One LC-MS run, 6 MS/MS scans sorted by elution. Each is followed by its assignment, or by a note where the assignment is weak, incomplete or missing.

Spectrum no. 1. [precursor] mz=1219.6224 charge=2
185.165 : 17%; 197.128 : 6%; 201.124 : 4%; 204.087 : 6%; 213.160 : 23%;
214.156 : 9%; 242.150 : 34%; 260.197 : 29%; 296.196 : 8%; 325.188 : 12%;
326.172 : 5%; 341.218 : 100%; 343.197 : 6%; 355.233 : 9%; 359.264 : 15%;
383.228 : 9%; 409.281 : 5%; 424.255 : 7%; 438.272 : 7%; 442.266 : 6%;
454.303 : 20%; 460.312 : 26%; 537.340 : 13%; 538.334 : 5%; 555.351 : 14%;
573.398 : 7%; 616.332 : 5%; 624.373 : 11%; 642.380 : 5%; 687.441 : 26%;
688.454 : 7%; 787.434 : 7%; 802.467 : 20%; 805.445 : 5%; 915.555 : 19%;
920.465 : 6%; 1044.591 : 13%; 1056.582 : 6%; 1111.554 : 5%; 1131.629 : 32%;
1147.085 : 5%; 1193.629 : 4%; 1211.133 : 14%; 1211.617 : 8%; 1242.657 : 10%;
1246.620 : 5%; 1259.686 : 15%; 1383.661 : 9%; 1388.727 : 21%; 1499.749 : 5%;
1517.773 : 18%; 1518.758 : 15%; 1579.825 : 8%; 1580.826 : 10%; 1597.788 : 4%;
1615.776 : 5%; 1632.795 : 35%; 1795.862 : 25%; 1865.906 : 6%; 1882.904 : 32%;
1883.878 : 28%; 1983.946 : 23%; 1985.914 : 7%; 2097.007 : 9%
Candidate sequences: {"VLQLTSYDEEQSELDNLTVLK picked at isotope +1": "99%"}
Backbone bonds with an ion: 18 of 20; Observed mass: 2437.230 Da (M+1 peak); Stretches of unproven order: V1-L2, L20-K21
Fragment ions: {"a2": 185.17, "int(TV)": 201.12, "b2": 213.16, "int(LQ-CO)": 214.16, "int(LQ)": 242.15, "y2": 260.20, "int(QLT-H2O)": 325.19, "b3": 341.22, "int(QLT)": 343.20, "int(LQL)": 355.23, "y3": 359.26, "b4": 454.30, "y4": 460.31, "b5-H2O": 537.34, "b5": 555.35, "y5": 573.40, "b6-H2O": 624.37, "b6": 642.38, "y6": 687.44, "b7-H2O": 787.43, "y7": 802.47, "b7": 805.45, "y8": 915.56, "b8": 920.47, "y9": 1044.59, "y10": 1131.63, "y11-NH3": 1242.66, "y11": 1259.69, "y12": 1388.73, "y13-H2O": 1499.75, "y13": 1517.77, "y14-NH3": 1615.78, "y14": 1632.80, "y15": 1795.86, "y16": 1882.90, "y17": 1983.95, "y18": 2097.01}

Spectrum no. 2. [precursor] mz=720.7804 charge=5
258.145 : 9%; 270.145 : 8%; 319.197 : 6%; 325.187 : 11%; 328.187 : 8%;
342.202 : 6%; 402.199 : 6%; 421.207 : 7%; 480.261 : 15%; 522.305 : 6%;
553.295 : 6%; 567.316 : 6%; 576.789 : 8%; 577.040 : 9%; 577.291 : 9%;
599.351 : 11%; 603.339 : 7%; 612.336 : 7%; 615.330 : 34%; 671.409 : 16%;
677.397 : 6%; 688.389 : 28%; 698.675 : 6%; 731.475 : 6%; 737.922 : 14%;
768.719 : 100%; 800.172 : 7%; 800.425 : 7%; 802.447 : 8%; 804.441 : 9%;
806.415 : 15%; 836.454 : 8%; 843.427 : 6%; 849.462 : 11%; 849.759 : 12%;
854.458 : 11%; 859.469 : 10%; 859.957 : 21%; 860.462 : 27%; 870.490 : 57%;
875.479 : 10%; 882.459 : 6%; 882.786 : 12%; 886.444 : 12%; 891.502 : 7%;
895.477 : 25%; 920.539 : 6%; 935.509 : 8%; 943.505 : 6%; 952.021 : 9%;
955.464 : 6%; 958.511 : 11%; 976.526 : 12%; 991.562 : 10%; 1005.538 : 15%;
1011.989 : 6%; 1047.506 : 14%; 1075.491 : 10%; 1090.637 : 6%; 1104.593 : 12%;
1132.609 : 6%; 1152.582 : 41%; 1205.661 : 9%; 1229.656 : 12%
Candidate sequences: {"STVNPILEVVEIPIANHFEEHPPKDDFELLR picked at isotope +2": "90%"}
Backbone bonds with an ion: 12 of 30; Observed mass: 3598.866 Da (M+2 peak); Stretches of unproven order: S1-N4, P5-I6, L7-E8, V10-E11, P13-I14, N16-H17, F18-H21, P23-D26, F27-R31
Fragment ions: {"b3-H2O": 270.15, "int(NPI)": 325.19, "int(EVV)": 328.19, "int(LEV)": 342.20, "b4": 402.20, "b6": 612.34, "y10^2+": 615.33, "y5": 677.40, "y17^3+": 698.68, "y19^3+": 768.72, "y20^3+": 806.42, "b8-H2O": 836.45, "b8": 854.46, "y22^3+": 882.46, "y22^3+ M+1": 882.79, "y14^2+": 886.44, "y16^2+": 1011.99, "y17^2+": 1047.51, "y9": 1132.61, "y19^2+": 1152.58, "y10": 1229.66}

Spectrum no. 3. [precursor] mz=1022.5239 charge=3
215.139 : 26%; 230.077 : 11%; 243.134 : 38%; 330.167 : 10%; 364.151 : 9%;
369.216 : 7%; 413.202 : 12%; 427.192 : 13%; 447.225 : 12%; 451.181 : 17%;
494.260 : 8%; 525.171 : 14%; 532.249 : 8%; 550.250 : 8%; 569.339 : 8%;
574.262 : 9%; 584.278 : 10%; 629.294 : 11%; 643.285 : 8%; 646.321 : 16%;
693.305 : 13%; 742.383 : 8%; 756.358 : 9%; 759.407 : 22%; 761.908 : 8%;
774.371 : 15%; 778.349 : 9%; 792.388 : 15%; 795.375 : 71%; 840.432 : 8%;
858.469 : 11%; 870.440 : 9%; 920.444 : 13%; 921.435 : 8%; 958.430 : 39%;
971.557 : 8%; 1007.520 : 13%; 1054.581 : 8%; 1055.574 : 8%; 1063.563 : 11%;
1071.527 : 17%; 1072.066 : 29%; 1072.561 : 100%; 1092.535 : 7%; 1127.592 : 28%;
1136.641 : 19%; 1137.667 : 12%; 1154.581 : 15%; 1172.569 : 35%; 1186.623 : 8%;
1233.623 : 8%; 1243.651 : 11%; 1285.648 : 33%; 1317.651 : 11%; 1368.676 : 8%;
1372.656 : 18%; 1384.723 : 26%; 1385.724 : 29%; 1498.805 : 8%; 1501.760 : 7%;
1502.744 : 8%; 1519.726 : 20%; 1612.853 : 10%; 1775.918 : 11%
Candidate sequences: {"LESTFDVQPGTIYN[Deamidated]IVLTLYPNHGQDK picked at isotope +2": "55%", "LESTFDVQPGTIYNIVLTLYPNHGQDK picked at isotope +3": "35%"}
A deamidated peptide is hard to tell from a heavier isotope of the unmodified one.
Observed mass: 3064.550 Da (M+2 peak)
Fragment ions for the leading candidate: {"a2": 215.14, "b2": 243.13, "b3": 330.17, "int(TFD)": 364.15, "int(PGTI)": 369.22, "b4-H2O": 413.20, "y4": 447.23, "int(STFD)": 451.18, "y5": 584.28, "b6": 693.31, "b7-H2O": 774.37, "y7-NH3": 778.35, "b7": 792.39, "y7": 795.38, "b8": 920.44, "y8": 958.43, "y19-H2O^2+": 1063.56, "y9": 1071.53, "y19^2+": 1072.56, "y20-H2O^2+": 1127.59, "y10-H2O": 1154.58, "y10": 1172.57, "y22^2+": 1243.65, "y11": 1285.65, "y12": 1384.72, "y12 M+1": 1385.72, "y14": 1612.85, "y15": 1775.92}

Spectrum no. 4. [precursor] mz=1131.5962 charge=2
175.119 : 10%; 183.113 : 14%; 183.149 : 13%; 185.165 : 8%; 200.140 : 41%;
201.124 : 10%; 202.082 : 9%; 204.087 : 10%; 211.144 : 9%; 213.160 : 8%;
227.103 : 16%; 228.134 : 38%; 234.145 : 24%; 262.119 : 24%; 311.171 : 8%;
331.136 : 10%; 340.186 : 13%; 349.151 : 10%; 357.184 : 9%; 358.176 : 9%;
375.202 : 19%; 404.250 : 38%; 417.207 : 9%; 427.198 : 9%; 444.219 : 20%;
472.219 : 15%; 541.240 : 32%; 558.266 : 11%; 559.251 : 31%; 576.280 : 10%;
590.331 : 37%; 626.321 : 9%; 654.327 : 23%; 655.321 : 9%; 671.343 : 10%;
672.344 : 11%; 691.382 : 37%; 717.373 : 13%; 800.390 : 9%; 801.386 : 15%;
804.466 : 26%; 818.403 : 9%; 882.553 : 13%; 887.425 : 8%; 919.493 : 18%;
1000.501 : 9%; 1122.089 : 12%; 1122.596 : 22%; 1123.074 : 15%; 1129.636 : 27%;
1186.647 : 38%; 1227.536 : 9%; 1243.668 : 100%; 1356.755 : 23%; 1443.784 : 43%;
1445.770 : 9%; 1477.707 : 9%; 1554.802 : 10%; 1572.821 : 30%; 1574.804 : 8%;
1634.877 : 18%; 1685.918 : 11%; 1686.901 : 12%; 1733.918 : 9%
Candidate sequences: {"QVFNSLESLGGPLDLTWGLSK picked at isotope +1": "99%"}
Backbone bonds with an ion: 15 of 20; Observed mass: 2261.178 Da (M+1 peak); Stretches of unproven order: Q1-V2, N4-S5, P12-L13, G18-L19, S20-K21
Fragment ions: {"int(SL-H2O)": 183.11, "int(PL-CO)": 183.15, "a2": 200.14, "int(SL)": 201.12, "int(NS)": 202.08, "int(PL)": 211.14, "b2": 228.13, "y2": 234.15, "int(FN)": 262.12, "int(FNS)": 349.15, "b3-NH3": 358.18, "b3": 375.20, "y4": 404.25, "b4-NH3": 472.22, "b5-H2O": 558.27, "b5-NH3": 559.25, "b5": 576.28, "y5": 590.33, "b6-H2O": 671.34, "b6-NH3": 672.34, "y6": 691.38, "b7-H2O": 800.39, "b7-NH3": 801.39, "y7": 804.47, "b7": 818.40, "b8-H2O": 887.43, "y8": 919.49, "b9-H2O": 1000.50, "parent-H2O^2+": 1122.09, "parent-NH3^2+": 1122.60, "y10": 1129.64, "y11": 1186.65, "y12": 1243.67, "y13": 1356.76, "y14": 1443.78, "y15-H2O": 1554.80, "y15": 1572.82, "y16": 1685.92}

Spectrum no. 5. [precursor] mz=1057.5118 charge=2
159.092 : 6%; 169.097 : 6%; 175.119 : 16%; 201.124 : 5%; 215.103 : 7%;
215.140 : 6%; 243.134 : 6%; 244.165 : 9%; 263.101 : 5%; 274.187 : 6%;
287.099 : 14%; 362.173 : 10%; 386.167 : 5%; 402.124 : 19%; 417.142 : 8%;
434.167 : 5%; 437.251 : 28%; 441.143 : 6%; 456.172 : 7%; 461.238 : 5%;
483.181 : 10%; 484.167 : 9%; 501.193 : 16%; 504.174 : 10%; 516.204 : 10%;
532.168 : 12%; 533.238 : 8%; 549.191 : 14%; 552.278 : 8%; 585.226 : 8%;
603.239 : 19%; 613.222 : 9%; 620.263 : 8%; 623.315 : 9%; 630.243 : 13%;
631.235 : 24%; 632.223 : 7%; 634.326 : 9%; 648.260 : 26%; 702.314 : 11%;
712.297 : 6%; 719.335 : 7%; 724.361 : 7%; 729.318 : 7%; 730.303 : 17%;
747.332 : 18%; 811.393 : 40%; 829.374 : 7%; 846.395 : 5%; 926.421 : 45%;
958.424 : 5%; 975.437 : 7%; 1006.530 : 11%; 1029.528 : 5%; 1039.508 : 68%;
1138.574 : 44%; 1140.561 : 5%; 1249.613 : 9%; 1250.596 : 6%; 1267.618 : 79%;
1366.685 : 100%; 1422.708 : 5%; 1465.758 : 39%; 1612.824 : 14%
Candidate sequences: {"VDGNDFVVEVIDSTADYVR picked at isotope +1": "99%"}
Backbone bonds with an ion: 16 of 18; Observed mass: 2113.009 Da (M+1 peak); Stretches of unproven order: V1-D2, G3-N4
Fragment ions: {"y1": 175.12, "b2": 215.10, "int(DF)": 263.10, "y2": 274.19, "int(DGN)": 287.10, "int(DFV)": 362.17, "b4": 386.17, "int(DGND)": 402.12, "int(GNDF)": 434.17, "y3": 437.25, "int(DFVV)": 461.24, "b5-H2O": 483.18, "b5-NH3": 484.17, "b5": 501.19, "y4": 552.28, "y5": 623.32, "b6-NH3": 631.24, "b6": 648.26, "a7": 719.34, "y6": 724.36, "b7-H2O": 729.32, "b7-NH3": 730.30, "b7": 747.33, "y7": 811.39, "b8-NH3": 829.37, "b8": 846.40, "y8": 926.42, "b9-NH3": 958.42, "b9": 975.44, "y9": 1039.51, "y10": 1138.57, "y11-H2O": 1249.61, "y11-NH3": 1250.60, "y11": 1267.62, "y12": 1366.69, "y13": 1465.76, "y14": 1612.82}

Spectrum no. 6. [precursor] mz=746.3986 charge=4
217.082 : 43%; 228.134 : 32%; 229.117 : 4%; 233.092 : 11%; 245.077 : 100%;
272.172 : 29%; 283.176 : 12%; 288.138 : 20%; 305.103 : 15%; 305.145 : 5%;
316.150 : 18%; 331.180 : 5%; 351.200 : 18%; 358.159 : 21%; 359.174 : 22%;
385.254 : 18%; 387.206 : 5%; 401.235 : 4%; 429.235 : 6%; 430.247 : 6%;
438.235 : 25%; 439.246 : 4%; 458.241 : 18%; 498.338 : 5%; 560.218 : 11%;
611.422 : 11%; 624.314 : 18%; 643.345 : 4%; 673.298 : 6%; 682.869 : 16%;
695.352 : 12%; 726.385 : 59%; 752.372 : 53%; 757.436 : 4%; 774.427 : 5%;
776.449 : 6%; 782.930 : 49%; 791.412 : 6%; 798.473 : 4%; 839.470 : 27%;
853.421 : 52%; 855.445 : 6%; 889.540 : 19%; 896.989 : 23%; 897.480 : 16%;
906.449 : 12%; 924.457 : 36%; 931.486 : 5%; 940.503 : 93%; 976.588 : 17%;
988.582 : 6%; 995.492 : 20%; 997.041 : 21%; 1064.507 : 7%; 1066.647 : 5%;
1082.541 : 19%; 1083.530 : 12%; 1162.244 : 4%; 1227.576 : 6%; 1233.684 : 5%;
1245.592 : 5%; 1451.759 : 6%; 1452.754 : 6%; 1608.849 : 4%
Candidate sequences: {"AVGMVVN[Deamidated]PIVEKVSSLLYSAATGAWSFGK": "45%", "AVGMVVNPIVEKVSSLLYSAATGAWSFGK picked at isotope +1": "40%"}
A deamidated peptide is hard to tell from a heavier isotope of the unmodified one.
Observed mass: 2981.565 Da
Fragment ions for the leading candidate: {"b3": 228.13, "int(VGM)": 288.14, "a4": 331.18, "y3": 351.20, "b4": 359.17, "int(VGMV)": 387.21, "a5": 430.25, "y4": 438.24, "b5": 458.24, "y5": 624.31, "y6": 695.35, "y7": 752.37, "y8": 853.42, "y9-H2O": 906.45, "y9": 924.46, "y10": 995.49, "y11-H2O": 1064.51, "y12-H2O": 1227.58, "y12": 1245.59}

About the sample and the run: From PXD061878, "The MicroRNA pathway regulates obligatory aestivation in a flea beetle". The origin of the sample is Psylliodes chrysocephalus. Whole bodies of four females pooled, urea/thiourea extraction, chloroform/methanol precipitation, trypsin digestion in RapiGest, C18 StageTip cleanup; nano-LC reversed phase on Q Exactive HF, data-dependent top-10 HCD, label-free quantification in MaxQuant. Conditions of this sample: material: whole body, adult females (pool of 4). Proteins were digested with trypsin. Tandem mass spectra were obtained by HCD.